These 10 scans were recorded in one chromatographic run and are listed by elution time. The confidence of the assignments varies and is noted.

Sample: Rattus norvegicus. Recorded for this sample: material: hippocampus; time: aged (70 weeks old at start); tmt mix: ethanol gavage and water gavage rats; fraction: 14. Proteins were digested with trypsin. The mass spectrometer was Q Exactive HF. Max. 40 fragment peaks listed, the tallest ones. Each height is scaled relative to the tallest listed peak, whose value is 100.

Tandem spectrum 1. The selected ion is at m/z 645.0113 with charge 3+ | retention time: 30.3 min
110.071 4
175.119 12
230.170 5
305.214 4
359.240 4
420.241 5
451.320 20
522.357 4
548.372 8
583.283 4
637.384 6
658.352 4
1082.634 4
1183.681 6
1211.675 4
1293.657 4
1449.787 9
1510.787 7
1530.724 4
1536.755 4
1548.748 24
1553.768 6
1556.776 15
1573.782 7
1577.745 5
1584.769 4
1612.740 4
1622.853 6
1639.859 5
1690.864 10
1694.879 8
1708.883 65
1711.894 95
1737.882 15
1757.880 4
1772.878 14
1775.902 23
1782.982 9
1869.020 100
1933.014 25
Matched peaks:
175.119	y1
305.214	cleaved tag
359.240	y3
420.241	b1
658.352	y6-64
1082.634	b4
1183.681	a5
1211.675	b5
1449.787	y10-64
1510.787	b8-64
1556.776	b8-18
1933.014	precursor
Potential peptides:
#1 (tmtpro)-DTK(tmtpro)EEM(ox)SELAR | good

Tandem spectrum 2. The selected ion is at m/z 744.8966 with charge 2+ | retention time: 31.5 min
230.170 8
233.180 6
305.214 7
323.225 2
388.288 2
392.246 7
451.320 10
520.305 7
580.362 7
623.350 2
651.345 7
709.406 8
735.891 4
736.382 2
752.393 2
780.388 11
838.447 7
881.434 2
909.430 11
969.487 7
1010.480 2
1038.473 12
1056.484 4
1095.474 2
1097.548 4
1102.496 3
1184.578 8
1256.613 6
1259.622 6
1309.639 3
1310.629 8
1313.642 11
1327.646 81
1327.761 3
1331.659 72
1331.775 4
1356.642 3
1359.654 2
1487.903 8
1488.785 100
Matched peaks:
305.214	cleaved tag
392.246	b1
451.320	y1
520.305	b2
580.362	y2
623.350	a3
651.345	b3
709.406	y3
735.891	precursor-18(2+)
736.382	precursor-17(2+)
752.393	a4
780.388	b4
838.447	y4
881.434	a5
909.430	b5
969.487	y5
1010.480	a6
1038.473	b6
1097.548	y6
1488.785	precursor
Potential peptides:
#1 (tmtpro)-SQMEEEK(tmtpro) | firm
From protein: 1-phosphatidylinositol 4,5-bisphosphate phosphodiesterase beta-1 (Plcb1, P10687) | Position in protein: 1089-1095

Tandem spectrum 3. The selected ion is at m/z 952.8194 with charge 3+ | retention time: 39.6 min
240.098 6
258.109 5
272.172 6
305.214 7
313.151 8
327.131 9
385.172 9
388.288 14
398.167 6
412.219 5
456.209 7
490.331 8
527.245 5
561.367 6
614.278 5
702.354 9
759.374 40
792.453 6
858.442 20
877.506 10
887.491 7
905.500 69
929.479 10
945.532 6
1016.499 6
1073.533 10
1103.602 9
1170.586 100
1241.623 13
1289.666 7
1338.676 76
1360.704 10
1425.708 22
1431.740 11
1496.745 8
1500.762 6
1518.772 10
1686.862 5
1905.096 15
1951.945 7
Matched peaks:
240.098	b3-18
258.109	b3
272.172	y2
305.214	cleaved tag
313.151	internal-SQP
327.131	b4-18
385.172	internal-PTGE
398.167	b5-18
412.219	internal-PGSAV
456.209	internal-PTGEA
490.331	internal-GK(tmtpro)
527.245	internal-PTGEAA
561.367	internal-AGK(tmtpro)
702.354	y7
759.374	y8
858.442	y9
877.506	a7
887.491	b7-18
905.500	b7
929.479	y10
1073.533	y12
1103.602	b9
1170.586	y13
1241.623	y14
1289.666	b11
1338.676	y15
1360.704	b12
1425.708	y16
1431.740	b13
1496.745	y17
1500.762	b14-18
1518.772	b14
1686.862	b16
1951.945	y22
Potential peptides:
#1 (ac)-ASGSAGK(tmtpro)PTGEAASPAPGSAVGGASSQPR | firm
From protein: Talin rod domain-containing protein 1 (Tlnrd1, F7FGC8) | Position in protein: 2-30

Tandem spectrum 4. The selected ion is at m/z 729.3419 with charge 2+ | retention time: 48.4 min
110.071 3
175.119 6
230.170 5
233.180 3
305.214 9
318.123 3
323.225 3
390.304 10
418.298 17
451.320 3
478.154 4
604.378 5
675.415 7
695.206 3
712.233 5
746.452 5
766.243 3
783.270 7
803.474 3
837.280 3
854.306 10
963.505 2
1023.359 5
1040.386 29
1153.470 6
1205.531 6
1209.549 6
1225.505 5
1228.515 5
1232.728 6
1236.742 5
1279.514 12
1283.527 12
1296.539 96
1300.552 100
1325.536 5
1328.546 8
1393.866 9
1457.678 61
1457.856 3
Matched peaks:
175.119	y1
305.214	cleaved tag
318.123	y2-17
390.304	a1
418.298	b1
478.154	y3-17
604.378	b2
675.415	b3
695.206	y5-17
712.233	y5
746.452	b4
766.243	y6-17
783.270	y6
803.474	b5
837.280	y7-17
854.306	y7
963.505	b6
1023.359	y8-17
1040.386	y8
1457.678	precursor
Potential peptides:
#1 (tmtpro)-IWAAGC(cam)C(cam)C(cam)R | firm

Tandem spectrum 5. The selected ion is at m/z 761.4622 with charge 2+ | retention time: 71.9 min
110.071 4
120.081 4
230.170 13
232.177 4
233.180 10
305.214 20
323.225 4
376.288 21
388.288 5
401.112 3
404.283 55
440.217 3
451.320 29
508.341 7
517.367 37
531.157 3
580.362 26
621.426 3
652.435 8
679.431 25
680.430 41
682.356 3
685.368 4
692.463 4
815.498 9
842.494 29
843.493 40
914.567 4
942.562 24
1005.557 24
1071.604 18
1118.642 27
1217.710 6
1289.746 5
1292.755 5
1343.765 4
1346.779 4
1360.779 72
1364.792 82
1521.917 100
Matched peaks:
305.214	cleaved tag
376.288	a1
404.283	b1
440.217	internal-LYY
451.320	y1
517.367	b2
580.362	y2
652.435	a3
679.431	y3
680.430	b3
815.498	a4
842.494	y4
843.493	b4
914.567	a5
942.562	b5
1005.557	y5
1071.604	b6
1118.642	y6
1521.917	precursor
Potential peptides:
#1 (tmtpro)-VLYYVEK(tmtpro) | firm

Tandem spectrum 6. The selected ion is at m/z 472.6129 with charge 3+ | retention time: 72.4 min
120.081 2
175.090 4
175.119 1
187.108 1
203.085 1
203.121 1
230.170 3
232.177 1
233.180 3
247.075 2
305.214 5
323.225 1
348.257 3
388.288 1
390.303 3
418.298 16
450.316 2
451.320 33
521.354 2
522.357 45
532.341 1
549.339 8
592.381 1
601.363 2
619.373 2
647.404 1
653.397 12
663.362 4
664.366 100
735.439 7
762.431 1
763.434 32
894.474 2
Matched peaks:
175.090	internal-MA-28
203.085	internal-MA
247.075	internal-MD
305.214	cleaved tag
390.303	a1
418.298	b1
451.320	y1
522.357	y2
549.339	b2
653.397	y3
664.366	b3
735.439	y4-17
763.434	b4
894.474	b5
Potential peptides:
#1 (tmtpro)-LMDVMAK(tmtpro) | firm

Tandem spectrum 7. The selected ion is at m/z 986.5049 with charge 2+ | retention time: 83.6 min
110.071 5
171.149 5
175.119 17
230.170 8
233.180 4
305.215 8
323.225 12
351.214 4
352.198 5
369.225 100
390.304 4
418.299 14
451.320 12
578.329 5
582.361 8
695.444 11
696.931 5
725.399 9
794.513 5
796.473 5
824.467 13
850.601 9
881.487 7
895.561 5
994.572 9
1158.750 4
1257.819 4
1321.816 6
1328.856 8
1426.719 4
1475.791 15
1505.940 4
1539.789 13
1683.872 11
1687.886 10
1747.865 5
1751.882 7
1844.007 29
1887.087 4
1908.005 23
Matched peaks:
175.119	y1
305.215	cleaved tag
351.214	y3-18
352.198	y3-17
369.225	y3
390.304	a1
418.299	b1
578.329	b2
725.399	b3
796.473	a4
824.467	b4
881.487	b5
994.572	b6
1539.789	b11-64
Potential peptides:
#1 (tmtpro)-LC(cam)FVGLM(ox)SM(ox)IDPPR | firm

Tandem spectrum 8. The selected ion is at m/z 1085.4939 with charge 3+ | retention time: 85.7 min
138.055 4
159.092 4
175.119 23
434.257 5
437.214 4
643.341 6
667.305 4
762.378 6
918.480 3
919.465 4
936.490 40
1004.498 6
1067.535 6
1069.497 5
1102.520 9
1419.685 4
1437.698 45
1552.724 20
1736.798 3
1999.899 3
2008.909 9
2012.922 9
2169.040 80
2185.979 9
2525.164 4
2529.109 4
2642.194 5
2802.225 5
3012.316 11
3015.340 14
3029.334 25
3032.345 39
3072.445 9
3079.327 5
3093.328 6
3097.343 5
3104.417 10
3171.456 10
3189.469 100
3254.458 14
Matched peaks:
159.092	W immonium
175.119	y1
437.214	y3
667.305	y5
918.480	y7-18
919.465	y7-17
936.490	y7
1069.497	b6
1419.685	y12-18
1437.698	y12
1552.724	y13
1999.899	y18
2185.979	y19
3254.458	precursor
Potential peptides:
#1 (tmtpro)-M(ox)C(cam)INTEWGAFGDDGSLEDIRTEFDR | good
From protein: Hexokinase-1 (Hk1, P05708) | Position in protein: 255-279

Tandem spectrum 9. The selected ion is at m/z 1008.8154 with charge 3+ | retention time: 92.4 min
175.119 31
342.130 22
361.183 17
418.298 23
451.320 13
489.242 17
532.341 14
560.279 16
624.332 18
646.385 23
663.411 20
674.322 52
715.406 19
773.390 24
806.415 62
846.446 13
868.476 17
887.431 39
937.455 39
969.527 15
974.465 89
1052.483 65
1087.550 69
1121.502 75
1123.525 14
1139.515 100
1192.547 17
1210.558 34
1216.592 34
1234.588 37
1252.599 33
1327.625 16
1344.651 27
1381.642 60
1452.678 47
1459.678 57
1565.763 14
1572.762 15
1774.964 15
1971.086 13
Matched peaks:
175.119	y1
361.183	y3
418.298	b1
489.242	y4
532.341	b2
560.279	y5
646.385	b3
674.322	y6
773.390	y7
806.415	b4
887.431	y8
937.455	b5
974.465	y9
1052.483	b6
1087.550	y10
1121.502	b7-18
1139.515	b7
1216.592	y11
1234.588	b8-18
1252.599	b8
1327.625	y12-17
1344.651	y12
1381.642	b9
1452.678	b10
1459.678	y13
1565.763	b11
1572.762	y14
Potential peptides:
#1 (tmtpro)-INNC(cam)MDSLEAIDQELSNVNAQADR | firm
From protein: RCG19966 (Tspyl4, F7EPM0) | Position in protein: 193-216

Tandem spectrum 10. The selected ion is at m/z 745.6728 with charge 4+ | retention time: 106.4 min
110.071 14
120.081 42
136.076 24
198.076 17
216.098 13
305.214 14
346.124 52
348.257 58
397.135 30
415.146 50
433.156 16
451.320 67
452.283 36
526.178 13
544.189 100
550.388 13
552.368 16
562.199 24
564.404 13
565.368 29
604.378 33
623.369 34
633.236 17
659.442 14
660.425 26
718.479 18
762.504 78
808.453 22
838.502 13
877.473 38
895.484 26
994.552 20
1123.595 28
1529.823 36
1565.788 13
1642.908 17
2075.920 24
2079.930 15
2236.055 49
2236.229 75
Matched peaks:
136.076	Y immonium
305.214	cleaved tag
451.320	y1
550.388	y2
660.425	b3
Potential peptides:
#1 (tmtpro)-LLEPIC(cam)DADPSALANYVVALVK(tmtpro) | tentative